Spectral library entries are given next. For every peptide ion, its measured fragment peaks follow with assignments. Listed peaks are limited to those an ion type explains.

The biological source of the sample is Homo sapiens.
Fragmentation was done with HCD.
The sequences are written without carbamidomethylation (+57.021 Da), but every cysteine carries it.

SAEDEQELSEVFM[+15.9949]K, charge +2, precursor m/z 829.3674
- 120.080; 7 immonium F
- 129.102; 8 y1-H2O
- 131.082; 42 a2
- 159.077; 74 b2
- 227.066; 17 int(ED-H2O)
- 245.077; 22 int(ED)
- 288.120; 23 b3
- 294.148; 48 y2
- 403.146; 19 b4
- 441.220; 78 y3
- 532.192; 15 b5
- 540.284; 19 y4
- 669.331; 22 y5
- 692.362; 22 y6-CH4SO
- 756.364; 100 y6
- 805.442; 13 y7-CH4SO
- 869.445; 25 y7
- 934.486; 26 y8-CH4SO
- 998.483; 21 y8
- 999.489; 23 y8 M+1
- 1370.618; 16 y11
Probability correct: 99%

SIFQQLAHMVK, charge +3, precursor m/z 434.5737
- 110.072; 2 immonium H
- 120.081; 43 immonium F
- 129.102; 5 y1-H2O
- 130.086; 5 y1-NH3
- 147.113; 9 y1
- 173.129; 100 a2
- 201.124; 12 b2
- 246.181; 5 y2
- 257.125; 1 int(QQ)
- 276.135; 20 int(FQ)
- 340.144; 2 int(AHM)
- 377.223; 9 y3
- 404.191; 5 int(FQQ)
- 405.219; 6 y7-NH3²⁺
- 469.252; 15 y8-NH3²⁺
- 514.280; 8 y4
- 551.298; 12 y9²⁺
- 585.318; 14 y5
- 698.402; 14 y6
- 809.439; 13 y7-NH3
- 826.460; 22 y7
- 937.495; 4 y8-NH3
Probability correct: 99%

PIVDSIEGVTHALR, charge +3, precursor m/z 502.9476
- 102.055; 7 immonium E
- 110.072; 10 immonium H
- 173.129; 14 int(SI-CO)
- 175.120; 17 y1
- 183.114; 4 int(SI-H2O)
- 183.150; 100 a2
- 185.165; 6 int(IV-CO)
- 187.108; 4 int(VD-CO)
- 201.124; 24 int(SI)
- 203.067; 2 int(DS)
- 211.144; 44 b2
- 213.161; 5 int(IV)
- 215.104; 10 int(VD)
- 248.654; 6 y4²⁺
- 284.125; 10 int(VDS-H2O)
- 288.203; 8 y2
- 299.177; 9 y5²⁺
- 302.134; 15 int(VDS)
- 310.212; 5 b3
- 359.239; 10 y3
- 377.222; 5 y7²⁺
- 425.242; 4 b4
- 432.738; 7 y8-H2O²⁺
- 441.743; 5 y8²⁺
- 496.299; 14 y4
- 512.273; 6 b5
- 541.804; 10 y10²⁺
- 590.308; 2 y11-H2O²⁺
- 597.347; 30 y5
- 599.315; 13 y11²⁺
- 648.847; 18 y12²⁺
- 696.410; 5 y6
- 705.388; 4 y13²⁺
- 753.436; 37 y7
- 864.472; 2 y8-H2O
- 882.480; 42 y8
- 995.561; 2 y9
- 1082.606; 7 y10
- 1197.620; 9 y11
Probability correct: 99%

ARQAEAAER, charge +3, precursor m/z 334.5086
- 101.071; 10 immonium Q
- 102.055; 60 immonium E
- 112.087; 16 immonium R-NH3
- 115.087; 19 int(AA-CO)
- 143.082; 12 int(AA)
- 157.108; 5 y1-H2O
- 158.093; 17 y1-NH3
- 173.092; 10 int(AE-CO)
- 175.119; 82 y1
- 178.606; 11 b3²⁺
- 183.076; 6 int(AE-H2O)
- 188.103; 6 y3²⁺
- 201.087; 14 int(AE)
- 211.119; 47 b2-NH3
- 223.621; 5 y4²⁺
- 228.146; 41 b2
- 270.131; 5 b5-NH3²⁺
- 286.151; 6 y2-H2O
- 287.134; 12 y2-NH3
- 304.162; 40 y2
- 328.209; 19 a3
- 339.178; 8 b3-NH3
- 356.204; 63 b3
- 358.170; 7 y3-NH3
- 375.199; 80 y3
- 399.247; 36 a4
- 410.215; 11 b4-NH3
- 427.242; 63 b4
- 446.236; 100 y4
- 528.290; 16 a5
- 556.285; 41 b5
- 557.271; 33 y5-H2O
- 575.278; 15 y5
- 599.326; 4 a6
- 627.320; 8 b6
Probability correct: 99%

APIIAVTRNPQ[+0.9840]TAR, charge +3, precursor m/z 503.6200
- 141.103; 29 a2
- 157.134; 2 int(IA-CO)
- 158.093; 1 y1-NH3
- 169.098; 27 b2
- 175.119; 13 y1
- 183.150; 27 int(PI-CO)
- 185.128; 2 int(IA)
- 199.181; 5 int(II-CO)
- 211.145; 15 int(PI)
- 227.175; 1 int(II)
- 282.182; 10 b3
- 347.203; 2 y3
- 395.266; 2 b4
- 472.750; 5 y8²⁺
- 479.943; 4 y13³⁺
- 480.276; 7 y13³⁺ M+1
- 522.284; 16 y9²⁺
- 557.802; 52 y10²⁺
- 573.295; 4 y5
- 605.828; 1 y11-NH3²⁺
- 614.344; 100 y11²⁺
- 670.886; 52 y12²⁺
- 687.339; 2 y6
- 927.458; 1 y8-NH3
- 1026.541; 2 y9-NH3
- 1097.567; 2 y10-NH3
Probability correct: 95%